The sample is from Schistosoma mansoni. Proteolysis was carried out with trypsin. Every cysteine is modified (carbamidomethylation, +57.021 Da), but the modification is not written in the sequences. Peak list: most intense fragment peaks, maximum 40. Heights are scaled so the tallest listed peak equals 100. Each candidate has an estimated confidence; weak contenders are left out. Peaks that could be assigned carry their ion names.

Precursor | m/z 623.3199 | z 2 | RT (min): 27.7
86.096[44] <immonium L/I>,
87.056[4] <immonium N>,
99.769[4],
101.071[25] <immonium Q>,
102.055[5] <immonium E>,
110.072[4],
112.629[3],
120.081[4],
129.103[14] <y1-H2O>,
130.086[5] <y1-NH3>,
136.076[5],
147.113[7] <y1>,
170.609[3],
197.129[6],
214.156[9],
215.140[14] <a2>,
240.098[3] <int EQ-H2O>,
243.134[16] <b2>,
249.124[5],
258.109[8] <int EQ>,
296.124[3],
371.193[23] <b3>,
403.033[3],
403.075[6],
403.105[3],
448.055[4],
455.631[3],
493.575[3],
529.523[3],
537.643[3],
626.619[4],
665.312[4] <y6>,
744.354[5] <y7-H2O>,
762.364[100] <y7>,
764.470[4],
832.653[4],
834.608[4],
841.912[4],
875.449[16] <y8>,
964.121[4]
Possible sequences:
* IEQLPSENSTK [99%]
Modified residues: none
Monoisotopic mass: 1244.6248 Da
Share of listed intensity explained: 75%
Cleavages seen: 5 of 10
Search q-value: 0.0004
Protein: Putative brefeldin A-inhibited guanine nucleotide-exchange protein (A0A3Q0KMF2)
Organism: Schistosoma mansoni
Precursor neutral mass: 1244.625 Da